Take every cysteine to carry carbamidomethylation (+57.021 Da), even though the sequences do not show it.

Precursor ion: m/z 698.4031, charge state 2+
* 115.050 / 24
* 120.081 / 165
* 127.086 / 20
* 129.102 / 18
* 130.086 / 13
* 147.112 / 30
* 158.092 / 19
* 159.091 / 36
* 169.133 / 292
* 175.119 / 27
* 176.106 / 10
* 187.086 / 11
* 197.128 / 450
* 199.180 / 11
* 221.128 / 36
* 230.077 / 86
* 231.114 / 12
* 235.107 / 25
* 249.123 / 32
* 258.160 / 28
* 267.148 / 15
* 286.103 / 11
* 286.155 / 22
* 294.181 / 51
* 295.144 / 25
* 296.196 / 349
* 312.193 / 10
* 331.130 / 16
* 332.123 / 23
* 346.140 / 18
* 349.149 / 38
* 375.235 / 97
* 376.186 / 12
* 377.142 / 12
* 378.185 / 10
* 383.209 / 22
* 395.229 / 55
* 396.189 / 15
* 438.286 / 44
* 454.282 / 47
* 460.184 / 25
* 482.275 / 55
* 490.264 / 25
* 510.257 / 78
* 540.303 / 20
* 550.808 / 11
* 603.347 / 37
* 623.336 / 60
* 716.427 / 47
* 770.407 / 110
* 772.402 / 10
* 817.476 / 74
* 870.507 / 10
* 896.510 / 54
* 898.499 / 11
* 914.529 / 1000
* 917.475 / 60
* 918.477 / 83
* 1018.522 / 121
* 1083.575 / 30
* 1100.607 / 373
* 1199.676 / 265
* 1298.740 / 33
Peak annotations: y1 175.119; y3 375.235; y4 490.264; y5 603.347; y6 716.427; y7 817.476; y8 914.529; y9 1100.607; y9 2+ 550.808; y10 1199.676; y11 1298.740; b2 197.128; b3 296.196; b4 482.275; y1-NH3 158.092; y9-NH3 1083.575; a2 169.133; a4 454.282; internal-VW-CO 258.160; internal-VW 286.155; internal-PTL-H2O 294.181; internal-PTL 312.193; internal-VWP 383.209; internal-PTLLD 540.303; imm W 159.091
Leading candidate: PVVWPTLLDLSR
Estimated probability: 99%
Alternative assignments: nothing close
PTMs: none | Calculated monoisotopic mass: 1394.7922 Da | Mass error: -0.4 ppm | Intensity explained: 71% | Backbone bonds with an ion: 10 of 11 | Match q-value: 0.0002

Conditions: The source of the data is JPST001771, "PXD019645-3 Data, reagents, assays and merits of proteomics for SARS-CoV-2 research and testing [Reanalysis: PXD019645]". Sample details: material: cells. The proteins underwent trypsin digestion. Tandem mass spectra were obtained on Orbitrap Fusion Lumos.